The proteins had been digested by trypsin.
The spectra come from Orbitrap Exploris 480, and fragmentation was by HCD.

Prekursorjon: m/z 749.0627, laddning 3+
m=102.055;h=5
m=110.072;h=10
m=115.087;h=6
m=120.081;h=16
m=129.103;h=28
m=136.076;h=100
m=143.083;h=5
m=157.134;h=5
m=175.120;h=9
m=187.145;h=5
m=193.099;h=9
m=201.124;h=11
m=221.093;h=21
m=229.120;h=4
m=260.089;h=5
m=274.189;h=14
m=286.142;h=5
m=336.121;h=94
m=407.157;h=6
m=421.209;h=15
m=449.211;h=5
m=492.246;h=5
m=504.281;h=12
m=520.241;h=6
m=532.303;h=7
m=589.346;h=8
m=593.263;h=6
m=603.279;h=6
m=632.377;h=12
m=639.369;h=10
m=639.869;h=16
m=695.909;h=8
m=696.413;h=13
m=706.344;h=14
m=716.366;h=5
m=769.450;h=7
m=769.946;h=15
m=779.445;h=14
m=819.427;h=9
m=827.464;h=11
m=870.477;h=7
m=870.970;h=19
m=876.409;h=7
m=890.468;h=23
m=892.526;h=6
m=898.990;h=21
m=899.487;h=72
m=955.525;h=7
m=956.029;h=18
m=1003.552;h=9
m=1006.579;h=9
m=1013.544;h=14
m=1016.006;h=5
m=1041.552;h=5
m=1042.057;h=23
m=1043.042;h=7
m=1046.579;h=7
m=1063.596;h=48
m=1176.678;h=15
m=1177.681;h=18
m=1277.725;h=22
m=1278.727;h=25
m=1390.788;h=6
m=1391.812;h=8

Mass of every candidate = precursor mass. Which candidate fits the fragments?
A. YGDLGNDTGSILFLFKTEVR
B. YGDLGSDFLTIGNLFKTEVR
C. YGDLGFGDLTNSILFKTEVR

Best fit: B

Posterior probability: 0.99
Peak labels:
m/z 102.06: immonium E
m/z 120.08: immonium F
m/z 136.08: immonium Y
m/z 175.12: y1
m/z 193.10: a2
m/z 201.12: internal DL-CO
m/z 221.09: b2
m/z 229.12: internal DL
m/z 260.09: internal GSD
m/z 274.19: y2
m/z 286.14: internal GDL
m/z 336.12: b3
m/z 407.16: internal GSDF
m/z 421.21: a4
m/z 449.21: b4
m/z 504.28: y4
m/z 532.30: y9++
m/z 593.26: b6
m/z 632.38: y5
m/z 639.37: y11++
m/z 695.91: y12++
m/z 696.41: y12++ 13C
m/z 769.45: y13++
m/z 779.45: y6
m/z 870.48: y15++
m/z 890.47: y16-NH3++
m/z 892.53: y7
m/z 898.99: y16++
m/z 955.53: y17++
m/z 1006.58: y8
m/z 1041.55: y19++
m/z 1046.58: y9-NH3
m/z 1063.60: y9
m/z 1176.68: y10
m/z 1177.68: y10 13C
m/z 1277.73: y11
m/z 1278.73: y11 13C